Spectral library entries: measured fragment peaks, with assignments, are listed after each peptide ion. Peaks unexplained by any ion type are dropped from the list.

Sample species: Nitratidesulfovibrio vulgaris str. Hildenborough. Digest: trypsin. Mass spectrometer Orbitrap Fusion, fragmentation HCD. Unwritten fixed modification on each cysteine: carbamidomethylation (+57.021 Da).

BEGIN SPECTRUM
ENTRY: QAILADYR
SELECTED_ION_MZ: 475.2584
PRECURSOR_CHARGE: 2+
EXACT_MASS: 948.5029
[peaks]
101.071 [4] = a1
136.076 [4] = Y immonium
158.093 [3] = y1-NH3
172.108 [4] = a2
175.119 [12] = y1
182.093 [24] = b2-H2O
199.181 [3] = int IL-CO
200.104 [9] = b2
227.177 [2] = int IL
295.178 [10] = b3-H2O
296.161 [7] = b3-NH3
313.187 [3] = b3
321.156 [3] = y2-NH3
338.183 [100] = y2
409.249 [3] = b4-NH3
453.211 [10] = y3
466.254 [11] = p-H2O++
524.249 [29] = y4
594.327 [8] = b6-H2O
637.334 [35] = y5
750.418 [29] = y6
821.460 [7] = y7
END SPECTRUM
Reliability: almost certain